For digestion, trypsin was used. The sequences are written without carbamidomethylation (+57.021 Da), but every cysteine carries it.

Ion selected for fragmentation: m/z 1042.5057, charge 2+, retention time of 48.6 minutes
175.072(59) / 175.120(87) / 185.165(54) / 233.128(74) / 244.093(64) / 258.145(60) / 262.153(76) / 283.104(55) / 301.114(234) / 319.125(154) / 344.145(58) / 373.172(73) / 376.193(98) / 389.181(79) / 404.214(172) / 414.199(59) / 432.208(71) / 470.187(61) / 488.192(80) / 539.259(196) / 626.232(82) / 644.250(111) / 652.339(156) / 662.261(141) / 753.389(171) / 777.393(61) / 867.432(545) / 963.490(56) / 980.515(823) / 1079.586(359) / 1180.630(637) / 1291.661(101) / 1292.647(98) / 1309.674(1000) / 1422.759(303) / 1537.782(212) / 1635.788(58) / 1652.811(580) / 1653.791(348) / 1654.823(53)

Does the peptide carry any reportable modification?
No, none to report.

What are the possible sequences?
SSSGIDDIETVINTLYNSR (confident)

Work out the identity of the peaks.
{"175.072": "b2", "175.120": "y1", "244.093": "b3-H2O", "258.145": "int. SGI", "262.153": "y2", "301.114": "b4-H2O", "319.125": "b4", "344.145": "int. IDD", "373.172": "int. SGID", "376.193": "y3", "404.214": "a5", "414.199": "b5-H2O", "432.208": "b5", "539.259": "y4", "644.250": "b7-H2O", "652.339": "y5", "662.261": "b7", "753.389": "y6", "867.432": "y7", "963.490": "y8-NH3", "980.515": "y8", "1079.586": "y9", "1180.630": "y10", "1291.661": "y11-H2O", "1292.647": "y11-NH3", "1309.674": "y11", "1422.759": "y12", "1537.782": "y13", "1635.788": "y14-NH3", "1652.811": "y14"}